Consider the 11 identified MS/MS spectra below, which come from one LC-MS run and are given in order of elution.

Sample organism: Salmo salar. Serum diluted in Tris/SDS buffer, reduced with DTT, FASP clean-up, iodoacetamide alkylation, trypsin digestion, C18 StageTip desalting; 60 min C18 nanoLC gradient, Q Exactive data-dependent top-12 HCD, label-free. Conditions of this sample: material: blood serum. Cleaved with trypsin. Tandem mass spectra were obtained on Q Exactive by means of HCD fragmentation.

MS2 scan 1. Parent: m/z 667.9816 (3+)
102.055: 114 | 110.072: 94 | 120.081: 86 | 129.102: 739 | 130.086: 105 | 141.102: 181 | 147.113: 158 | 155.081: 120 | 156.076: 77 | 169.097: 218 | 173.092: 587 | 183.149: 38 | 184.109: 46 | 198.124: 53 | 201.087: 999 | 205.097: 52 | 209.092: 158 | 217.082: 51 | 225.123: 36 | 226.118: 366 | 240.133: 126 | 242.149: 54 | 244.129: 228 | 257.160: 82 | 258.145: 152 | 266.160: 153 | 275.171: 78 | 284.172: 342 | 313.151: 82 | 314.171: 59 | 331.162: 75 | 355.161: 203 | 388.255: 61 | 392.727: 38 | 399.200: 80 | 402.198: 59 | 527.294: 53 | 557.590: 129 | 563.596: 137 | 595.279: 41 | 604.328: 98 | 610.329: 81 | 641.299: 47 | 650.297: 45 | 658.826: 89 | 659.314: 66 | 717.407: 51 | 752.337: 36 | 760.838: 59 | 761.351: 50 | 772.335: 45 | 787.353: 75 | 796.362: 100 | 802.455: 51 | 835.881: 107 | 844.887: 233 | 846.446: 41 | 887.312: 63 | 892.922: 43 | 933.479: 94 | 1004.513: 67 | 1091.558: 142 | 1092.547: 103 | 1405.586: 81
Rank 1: AELPAADQC[Carbamidomethyl]EDFKKDHK 0.99
Ion assignments:
- E immonium, 102.055
- H immonium, 110.072
- F immonium, 120.081
- y1-18, 129.102
- y1-17, 130.086
- y1, 147.113
- a2, 173.092
- b2, 201.087
- int. PAA, 240.133
- y2-18, 266.160
- y2, 284.172
- b3, 314.171
- int. PAAD, 355.161
- y6-18^2, 392.727
- y3, 399.200
- y4, 527.294
- y14^3, 563.596
- y12^2, 760.838
- y13-18^2, 787.353
- y13^2, 796.362
- y6, 802.455
- y14-18^2, 835.881
- y14^2, 844.887
- y15-17^2, 892.922
Probably co-isolated: DKSASEISEIQK (2+, m/z 667.84): b2 244.129, y2 275.171, b3 331.162, y3 388.255, b4 402.198, y5 604.328, y10 1091.558

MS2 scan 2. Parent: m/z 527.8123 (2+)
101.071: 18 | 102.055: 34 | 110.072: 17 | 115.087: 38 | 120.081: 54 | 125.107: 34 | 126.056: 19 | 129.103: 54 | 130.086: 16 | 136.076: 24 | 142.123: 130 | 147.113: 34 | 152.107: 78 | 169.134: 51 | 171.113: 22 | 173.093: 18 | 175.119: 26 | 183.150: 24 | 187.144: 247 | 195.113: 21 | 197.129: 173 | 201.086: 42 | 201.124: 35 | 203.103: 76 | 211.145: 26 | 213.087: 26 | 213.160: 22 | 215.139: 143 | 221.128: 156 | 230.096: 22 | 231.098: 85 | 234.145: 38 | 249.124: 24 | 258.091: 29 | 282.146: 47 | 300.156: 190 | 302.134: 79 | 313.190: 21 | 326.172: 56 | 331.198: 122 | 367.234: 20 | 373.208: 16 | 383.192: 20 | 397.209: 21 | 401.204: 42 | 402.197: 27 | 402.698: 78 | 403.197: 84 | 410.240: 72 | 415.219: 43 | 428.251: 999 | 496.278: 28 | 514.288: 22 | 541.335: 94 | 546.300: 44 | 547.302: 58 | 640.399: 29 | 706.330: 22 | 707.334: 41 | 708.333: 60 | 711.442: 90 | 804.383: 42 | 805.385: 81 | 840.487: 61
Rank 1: LTEAVIPPSK 0.99
Ion assignments:
- E immonium, 102.055
- y1-18, 129.103
- y1-17, 130.086
- y1, 147.113
- int. AV, 171.113
- int. EA-28, 173.093
- int. IP-28, 183.150
- a2, 187.144
- int. PP, 195.113
- b2-18, 197.129
- int. EA, 201.086
- int. TE-28, 203.103
- int. IP, 211.145
- int. TE-18, 213.087
- int. VI, 213.160
- b2, 215.139
- int. TE, 231.098
- y2, 234.145
- int. PPS, 282.146
- int. EAV, 300.156
- int. TEA, 302.134
- y3-18, 313.190
- b3-18, 326.172
- y3, 331.198
- b4-18, 397.209
- int. TEAV, 401.204
- y4-18, 410.240
- b4, 415.219
- y4, 428.251
- b5-18, 496.278
- b5, 514.288
- y5, 541.335
- y6, 640.399
- y7, 711.442
- y8, 840.487

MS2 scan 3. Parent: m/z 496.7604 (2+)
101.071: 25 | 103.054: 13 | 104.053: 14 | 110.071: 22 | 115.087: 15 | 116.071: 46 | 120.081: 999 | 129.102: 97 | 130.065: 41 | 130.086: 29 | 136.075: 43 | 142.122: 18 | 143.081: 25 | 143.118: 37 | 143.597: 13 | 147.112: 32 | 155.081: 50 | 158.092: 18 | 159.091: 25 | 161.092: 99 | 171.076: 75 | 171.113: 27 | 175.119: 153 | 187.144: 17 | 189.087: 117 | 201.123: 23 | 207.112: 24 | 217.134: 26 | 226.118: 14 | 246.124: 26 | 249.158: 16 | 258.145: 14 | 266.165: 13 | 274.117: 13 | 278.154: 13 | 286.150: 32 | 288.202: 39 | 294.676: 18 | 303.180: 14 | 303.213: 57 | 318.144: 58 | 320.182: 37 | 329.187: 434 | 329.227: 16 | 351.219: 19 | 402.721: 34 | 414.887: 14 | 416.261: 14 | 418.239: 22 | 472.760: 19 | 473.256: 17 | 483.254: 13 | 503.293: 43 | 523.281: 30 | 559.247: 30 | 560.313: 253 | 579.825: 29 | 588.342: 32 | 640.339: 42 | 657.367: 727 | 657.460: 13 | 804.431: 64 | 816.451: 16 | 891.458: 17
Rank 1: TSFPGSLQR 0.99
Ion assignments:
- Q immonium, 101.071
- F immonium, 120.081
- int. PG, 155.081
- y1-17, 158.092
- a2, 161.092
- b2-18, 171.076
- y1, 175.119
- b2, 189.087
- int. SL, 201.123
- int. GSL, 258.145
- y2-17, 286.150
- y2, 303.180
- b3-18, 318.144
- y6-18^2, 320.182
- y6^2, 329.187
- y7^2, 402.721
- y3, 416.261
- int. PGSLQ, 483.254
- y4, 503.293
- b6-18, 559.247
- y5, 560.313
- y6-17, 640.339
- y6, 657.367
- y7, 804.431
- y8, 891.458

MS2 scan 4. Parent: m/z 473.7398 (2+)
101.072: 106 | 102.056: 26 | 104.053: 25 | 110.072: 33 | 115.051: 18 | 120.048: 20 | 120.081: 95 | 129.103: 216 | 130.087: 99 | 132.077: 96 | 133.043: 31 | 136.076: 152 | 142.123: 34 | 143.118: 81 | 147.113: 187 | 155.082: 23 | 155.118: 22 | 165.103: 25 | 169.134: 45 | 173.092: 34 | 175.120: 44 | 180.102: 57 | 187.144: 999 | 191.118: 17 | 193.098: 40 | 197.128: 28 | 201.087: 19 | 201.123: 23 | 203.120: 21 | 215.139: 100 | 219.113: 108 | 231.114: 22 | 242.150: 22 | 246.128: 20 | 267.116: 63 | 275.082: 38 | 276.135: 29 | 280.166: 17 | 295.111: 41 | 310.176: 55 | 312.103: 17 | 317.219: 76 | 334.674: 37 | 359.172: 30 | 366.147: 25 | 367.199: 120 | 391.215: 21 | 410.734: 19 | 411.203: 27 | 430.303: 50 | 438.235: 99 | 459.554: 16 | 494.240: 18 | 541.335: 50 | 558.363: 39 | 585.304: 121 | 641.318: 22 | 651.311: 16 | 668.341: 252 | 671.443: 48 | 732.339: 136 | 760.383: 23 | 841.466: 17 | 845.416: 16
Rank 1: TLM[Oxidation]FAGYK 0.99
Ion assignments:
- M immonium, 104.053
- F immonium, 120.081
- y1-18, 129.103
- y1-17, 130.087
- Y immonium, 136.076
- y1, 147.113
- a2, 187.144
- int. FA-28, 191.118
- b2-18, 197.128
- b2, 215.139
- int. FA, 219.113
- int. M[Oxidation]F-28, 267.116
- int. FAG, 276.135
- int. M[Oxidation]F, 295.111
- y2, 310.176
- int. M[Oxidation]FA, 366.147
- y3, 367.199
- y4, 438.235
- y5, 585.304
- y6-64, 668.341
- y6, 732.339
- y7, 845.416
Probably co-isolated: NC[Carbamidomethyl]LQIGLK (2+, m/z 473.26): b2 275.082, y3 317.219, y4 430.303, y5 558.363, y6 671.443

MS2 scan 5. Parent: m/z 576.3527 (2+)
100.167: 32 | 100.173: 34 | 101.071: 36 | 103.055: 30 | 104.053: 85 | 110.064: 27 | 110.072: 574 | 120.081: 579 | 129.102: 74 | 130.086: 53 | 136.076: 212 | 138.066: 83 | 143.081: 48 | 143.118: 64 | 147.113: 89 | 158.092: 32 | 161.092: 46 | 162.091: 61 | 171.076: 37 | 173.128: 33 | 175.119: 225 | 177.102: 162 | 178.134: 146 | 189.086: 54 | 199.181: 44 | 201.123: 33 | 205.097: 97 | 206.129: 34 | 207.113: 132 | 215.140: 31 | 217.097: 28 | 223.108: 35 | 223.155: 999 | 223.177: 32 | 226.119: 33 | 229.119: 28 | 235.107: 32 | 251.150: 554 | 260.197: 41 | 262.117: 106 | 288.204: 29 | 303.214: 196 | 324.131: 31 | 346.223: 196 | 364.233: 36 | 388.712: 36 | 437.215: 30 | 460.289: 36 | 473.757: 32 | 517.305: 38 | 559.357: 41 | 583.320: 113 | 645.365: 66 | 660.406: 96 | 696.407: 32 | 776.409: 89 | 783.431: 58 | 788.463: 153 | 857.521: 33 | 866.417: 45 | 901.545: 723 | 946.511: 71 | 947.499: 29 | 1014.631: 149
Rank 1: HILQTVATLR 0.90
Ion assignments:
- Q immonium, 101.071
- H immonium, 110.072
- y1-17, 158.092
- int. TV-28, 173.128
- y1, 175.119
- int. TV, 201.123
- int. TL, 215.140
- a2, 223.155
- b2, 251.150
- y2, 288.204
- b3-18, 346.223
- b3, 364.233
- y4, 460.289
- y5, 559.357
- y6, 660.406
- y7, 788.463
- y8, 901.545
- y9, 1014.631
Probably co-isolated: GFGLMQVDKR (2+, m/z 575.81): b2 205.097, b3 262.117, y2 303.214, y5 645.365, y6 776.409, y8 946.511

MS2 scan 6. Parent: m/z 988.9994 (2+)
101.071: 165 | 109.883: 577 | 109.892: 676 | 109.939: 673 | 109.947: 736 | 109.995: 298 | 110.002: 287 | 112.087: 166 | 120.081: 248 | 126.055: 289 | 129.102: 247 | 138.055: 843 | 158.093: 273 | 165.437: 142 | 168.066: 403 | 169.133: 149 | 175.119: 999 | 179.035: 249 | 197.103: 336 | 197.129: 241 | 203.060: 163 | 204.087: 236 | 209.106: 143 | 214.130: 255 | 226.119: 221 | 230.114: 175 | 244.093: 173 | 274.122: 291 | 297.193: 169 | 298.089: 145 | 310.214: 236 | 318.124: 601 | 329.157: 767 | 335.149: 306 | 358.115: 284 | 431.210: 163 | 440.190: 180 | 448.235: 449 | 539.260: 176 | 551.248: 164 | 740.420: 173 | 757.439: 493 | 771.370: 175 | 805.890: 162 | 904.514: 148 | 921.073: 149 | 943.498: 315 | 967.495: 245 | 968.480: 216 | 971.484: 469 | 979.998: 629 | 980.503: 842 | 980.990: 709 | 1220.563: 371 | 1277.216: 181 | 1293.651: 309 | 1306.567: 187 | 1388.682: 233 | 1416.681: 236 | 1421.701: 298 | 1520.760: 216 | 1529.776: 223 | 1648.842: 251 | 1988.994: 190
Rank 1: GRDQVQSTNSFPVIIC[Carbamidomethyl]R 0.99
Ion assignments:
- Q immonium, 101.071
- R-17 immonium, 112.087
- F immonium, 120.081
- y1-17, 158.093
- int. PV-28, 169.133
- y1, 175.119
- b2-17, 197.103
- int. PV, 197.129
- b2, 214.130
- int. DQ, 244.093
- int. IC[Carbamidomethyl], 274.122
- int. PVI, 310.214
- y2-17, 318.124
- b3, 329.157
- y2, 335.149
- y3-17, 431.210
- b4-17, 440.190
- y3, 448.235
- b5-17, 539.260
- y6-17, 740.420
- y6, 757.439
- b7, 771.370
- y7, 904.514
- precursor-18^2, 979.998
- precursor-17^2, 980.503
- b11, 1220.563
- y11, 1293.651
- a13, 1388.682
- b13, 1416.681
- y12, 1421.701
- y13, 1520.760
- b14, 1529.776
- y14, 1648.842

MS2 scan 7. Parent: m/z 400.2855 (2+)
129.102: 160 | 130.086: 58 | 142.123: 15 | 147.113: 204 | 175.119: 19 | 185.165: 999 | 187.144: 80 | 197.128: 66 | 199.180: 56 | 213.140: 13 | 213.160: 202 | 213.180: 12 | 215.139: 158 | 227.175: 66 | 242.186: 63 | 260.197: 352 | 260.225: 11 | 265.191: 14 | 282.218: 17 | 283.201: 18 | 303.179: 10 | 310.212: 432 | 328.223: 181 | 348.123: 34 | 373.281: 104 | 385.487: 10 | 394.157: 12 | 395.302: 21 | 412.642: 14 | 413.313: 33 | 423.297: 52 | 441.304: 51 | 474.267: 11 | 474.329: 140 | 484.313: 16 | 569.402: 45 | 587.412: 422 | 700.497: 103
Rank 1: VILTILK 0.99
Ion assignments:
- y1-18, 129.102
- y1-17, 130.086
- y1, 147.113
- a2, 185.165
- int. LT-28, 187.144
- int. LT-18, 197.128
- int. IL-28, 199.180
- b2, 213.160
- int. LT, 215.139
- int. IL, 227.175
- y2-18, 242.186
- y2, 260.197
- int. ILT-18, 310.212
- int. ILT, 328.223
- y3, 373.281
- int. ILTI, 441.304
- y4, 474.329
- y5-18, 569.402
- y5, 587.412
- y6, 700.497

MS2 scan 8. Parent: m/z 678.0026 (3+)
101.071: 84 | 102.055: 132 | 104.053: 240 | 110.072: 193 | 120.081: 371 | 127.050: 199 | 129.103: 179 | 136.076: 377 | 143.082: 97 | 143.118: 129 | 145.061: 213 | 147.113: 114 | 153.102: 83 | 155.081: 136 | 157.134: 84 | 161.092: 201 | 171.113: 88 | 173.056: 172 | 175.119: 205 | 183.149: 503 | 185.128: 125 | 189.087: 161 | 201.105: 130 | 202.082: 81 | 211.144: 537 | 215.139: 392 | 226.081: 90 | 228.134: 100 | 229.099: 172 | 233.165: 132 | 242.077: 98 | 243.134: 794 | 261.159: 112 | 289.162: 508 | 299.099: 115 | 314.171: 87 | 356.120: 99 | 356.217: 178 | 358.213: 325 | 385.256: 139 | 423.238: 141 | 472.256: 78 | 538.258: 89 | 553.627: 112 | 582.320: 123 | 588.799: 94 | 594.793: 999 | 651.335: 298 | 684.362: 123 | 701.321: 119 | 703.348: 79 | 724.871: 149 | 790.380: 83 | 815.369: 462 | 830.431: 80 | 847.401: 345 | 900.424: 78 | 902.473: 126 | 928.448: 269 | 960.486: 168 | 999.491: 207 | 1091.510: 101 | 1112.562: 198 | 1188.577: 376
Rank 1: GDSGGPLFLPMLGSGNKDNR 0.99
Ion assignments:
- M immonium, 104.053
- F immonium, 120.081
- a2, 145.061
- b2, 173.056
- y1, 175.119
- int. SGG, 202.082
- b3-18, 242.077
- y2, 289.162
- b4-18, 299.099
- b5-18, 356.120
- int. PLF, 358.213
- y11^2, 594.793
- y12^2, 651.335
- y6, 703.348
- y13^2, 724.871
- y7, 790.380
- y8, 847.401
- y9, 960.486
- y11, 1188.577

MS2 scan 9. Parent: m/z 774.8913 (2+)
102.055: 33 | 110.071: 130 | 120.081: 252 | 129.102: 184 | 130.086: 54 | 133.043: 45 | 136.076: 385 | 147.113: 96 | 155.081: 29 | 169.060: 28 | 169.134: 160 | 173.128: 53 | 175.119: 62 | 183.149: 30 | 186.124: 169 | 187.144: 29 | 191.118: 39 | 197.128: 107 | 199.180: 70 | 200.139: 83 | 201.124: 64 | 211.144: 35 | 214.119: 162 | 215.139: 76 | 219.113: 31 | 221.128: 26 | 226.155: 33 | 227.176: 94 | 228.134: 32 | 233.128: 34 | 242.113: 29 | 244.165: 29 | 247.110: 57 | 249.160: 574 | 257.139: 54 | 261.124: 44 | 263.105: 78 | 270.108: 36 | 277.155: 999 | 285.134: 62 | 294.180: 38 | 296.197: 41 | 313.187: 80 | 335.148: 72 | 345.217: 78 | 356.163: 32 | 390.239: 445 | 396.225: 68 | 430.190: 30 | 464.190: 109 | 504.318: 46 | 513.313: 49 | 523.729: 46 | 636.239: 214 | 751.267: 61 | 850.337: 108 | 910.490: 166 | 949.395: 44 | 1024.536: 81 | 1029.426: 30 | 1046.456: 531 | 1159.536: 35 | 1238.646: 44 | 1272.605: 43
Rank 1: YILLPVVDGDEC[Carbamidomethyl]R 0.99
Ion assignments:
- E immonium, 102.055
- C(cam) immonium, 133.043
- Y immonium, 136.076
- int. PV-28, 169.134
- y1, 175.119
- int. LP-28, 183.149
- int. PV, 197.128
- int. IL-28, 199.180
- int. LP, 211.144
- int. IL, 227.176
- a2, 249.160
- b2, 277.155
- int. PVV, 296.197
- y2, 335.148
- b3, 390.239
- y3, 464.190
- y9^2, 523.729
- y5, 636.239
- y6, 751.267
- y7, 850.337
- y8, 949.395
- y9-17, 1029.426
- y9, 1046.456
- y10, 1159.536
- y11, 1272.605

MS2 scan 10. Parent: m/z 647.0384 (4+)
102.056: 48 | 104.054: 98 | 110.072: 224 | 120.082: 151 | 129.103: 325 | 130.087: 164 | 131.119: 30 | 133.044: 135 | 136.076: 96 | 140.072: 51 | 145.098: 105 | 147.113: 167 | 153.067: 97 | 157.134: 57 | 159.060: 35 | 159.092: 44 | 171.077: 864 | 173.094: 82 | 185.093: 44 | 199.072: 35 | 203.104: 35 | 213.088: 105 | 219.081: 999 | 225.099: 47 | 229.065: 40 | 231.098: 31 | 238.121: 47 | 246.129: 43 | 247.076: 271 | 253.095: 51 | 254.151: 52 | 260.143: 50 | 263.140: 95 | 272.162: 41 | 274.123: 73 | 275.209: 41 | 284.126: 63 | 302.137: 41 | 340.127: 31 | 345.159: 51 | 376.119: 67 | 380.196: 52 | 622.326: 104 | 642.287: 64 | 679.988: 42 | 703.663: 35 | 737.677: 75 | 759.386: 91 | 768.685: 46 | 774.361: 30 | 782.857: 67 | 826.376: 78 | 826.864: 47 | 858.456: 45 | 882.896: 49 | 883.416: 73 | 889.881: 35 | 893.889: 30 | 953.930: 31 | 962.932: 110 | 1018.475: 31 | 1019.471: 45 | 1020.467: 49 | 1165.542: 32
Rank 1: DMETALC[Carbamidomethyl]LSHDFFC[Carbamidomethyl]VHSEMKK 0.99
Ion assignments:
- E immonium, 102.056
- M immonium, 104.054
- H immonium, 110.072
- F immonium, 120.082
- y1-18, 129.103
- y1-17, 130.087
- C(cam) immonium, 133.044
- int. TA-28, 145.098
- y1, 147.113
- int. TA, 173.094
- int. ET-28, 203.104
- int. ET-18, 213.088
- a2, 219.081
- int. SH, 225.099
- b2-18, 229.065
- int. ET, 231.098
- int. LC[Carbamidomethyl]-28, 246.129
- b2, 247.076
- int. HD, 253.095
- int. MK, 260.143
- int. LC[Carbamidomethyl], 274.123
- y2, 275.209
- int. ETA-18, 284.126
- int. ETA, 302.137
- int. SHD, 340.127
- int. ALC[Carbamidomethyl], 345.159
- b3, 376.119
- y6^2, 380.196
- y5, 622.326
- y15^3, 642.287
- y16^3, 679.988
- y17^3, 703.663
- y6, 759.386
- y12^2, 782.857
- y13^2, 826.376
- y7, 858.456
- y15-18^2, 953.930
- y15^2, 962.932
- y8, 1018.475
- y16^2, 1019.471
- y9, 1165.542

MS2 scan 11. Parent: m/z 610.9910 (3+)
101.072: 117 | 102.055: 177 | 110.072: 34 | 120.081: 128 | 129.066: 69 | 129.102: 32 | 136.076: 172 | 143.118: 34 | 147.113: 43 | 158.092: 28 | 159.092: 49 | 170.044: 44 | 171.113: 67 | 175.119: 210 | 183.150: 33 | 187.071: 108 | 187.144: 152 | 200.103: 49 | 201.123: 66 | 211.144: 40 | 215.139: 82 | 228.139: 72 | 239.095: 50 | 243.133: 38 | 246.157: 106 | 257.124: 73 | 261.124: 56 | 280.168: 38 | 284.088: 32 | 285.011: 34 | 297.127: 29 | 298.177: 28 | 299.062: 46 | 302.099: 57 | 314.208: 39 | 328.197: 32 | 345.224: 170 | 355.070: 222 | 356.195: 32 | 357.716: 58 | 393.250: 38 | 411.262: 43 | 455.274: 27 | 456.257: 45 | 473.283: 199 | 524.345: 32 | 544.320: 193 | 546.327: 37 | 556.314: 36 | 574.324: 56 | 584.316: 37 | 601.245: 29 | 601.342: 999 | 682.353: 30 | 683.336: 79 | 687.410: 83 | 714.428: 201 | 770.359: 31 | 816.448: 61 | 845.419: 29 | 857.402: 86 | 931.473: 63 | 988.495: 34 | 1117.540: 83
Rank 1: YPLSLLEDGELGAQVAR 0.99
Ion assignments:
- Q immonium, 101.072
- E immonium, 102.055
- int. GA, 129.066
- Y immonium, 136.076
- int. LG-28, 143.118
- y1-17, 158.092
- int. LG, 171.113
- y1, 175.119
- int. PL-28, 183.150
- int. GE, 187.071
- int. AQ, 200.103
- int. LS, 201.123
- int. PL, 211.144
- int. LE-28, 215.139
- int. LE, 243.133
- y2, 246.157
- int. GAQ, 257.124
- b2, 261.124
- int. PLS-18, 280.168
- int. EDG-18, 284.088
- int. PLS, 298.177
- int. EDG, 302.099
- int. LSL, 314.208
- y3-17, 328.197
- y3, 345.224
- b3-18, 356.195
- y7^2, 357.716
- int. PLSL, 411.262
- y4-18, 455.274
- y4-17, 456.257
- y4, 473.283
- int. PLSLL, 524.345
- y5, 544.320
- a5, 546.327
- b5-18, 556.314
- b5, 574.324
- y6-17, 584.316
- y6, 601.342
- b6, 687.410
- y7, 714.428
- b7, 816.448
- b8, 931.473
- b9, 988.495
- b10, 1117.540